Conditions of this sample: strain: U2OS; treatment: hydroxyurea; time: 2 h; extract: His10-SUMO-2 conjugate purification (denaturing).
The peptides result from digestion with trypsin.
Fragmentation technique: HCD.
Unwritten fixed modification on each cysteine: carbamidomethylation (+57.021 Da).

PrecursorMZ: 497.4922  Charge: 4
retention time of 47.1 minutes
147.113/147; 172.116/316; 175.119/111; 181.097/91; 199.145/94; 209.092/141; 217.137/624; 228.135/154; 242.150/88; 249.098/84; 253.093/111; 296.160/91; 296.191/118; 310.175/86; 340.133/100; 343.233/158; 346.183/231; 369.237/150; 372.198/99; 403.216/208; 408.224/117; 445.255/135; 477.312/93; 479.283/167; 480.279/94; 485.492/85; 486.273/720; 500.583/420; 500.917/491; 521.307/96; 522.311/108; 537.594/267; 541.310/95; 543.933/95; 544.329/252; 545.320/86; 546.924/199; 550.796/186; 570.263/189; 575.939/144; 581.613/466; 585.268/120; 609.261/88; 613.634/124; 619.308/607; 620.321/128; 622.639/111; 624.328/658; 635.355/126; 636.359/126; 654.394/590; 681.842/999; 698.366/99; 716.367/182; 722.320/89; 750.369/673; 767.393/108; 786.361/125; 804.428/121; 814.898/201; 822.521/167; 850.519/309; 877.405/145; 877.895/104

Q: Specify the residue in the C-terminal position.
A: R (arginine).

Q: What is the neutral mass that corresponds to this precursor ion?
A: Mass (neutral) 1985.940 Da, computed as (m/z − 1.00728) × 4.

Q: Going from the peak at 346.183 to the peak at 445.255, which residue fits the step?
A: The residue matching the gap of 99.072 is valine (V), residue mass 99.068.

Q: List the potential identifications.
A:
1. MLNEHDFEVRGDVVNGR (confidence 99%)

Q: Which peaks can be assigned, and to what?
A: 175.119 = y1+, 346.183 = y3+, 445.255 = y4+, 716.367 = y7+, 486.273 = y9++, 550.796 = y10++, 624.328 = y11++, 681.842 = y12++, 750.369 = y13++, 500.583 = y13+++, 814.898 = y14++, 581.613 = y15+++, 619.308 = y16+++, 722.320 = b12++, 698.366 = y7-H2O+, 217.137 = a2+, 199.145 = internal VV, 228.135 = internal LN, 253.093 = internal HD, 500.917 = y13+++ isotope

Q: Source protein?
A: Breast cancer type 1 susceptibility protein (BRCA1, P38398), residues 1728 to 1744.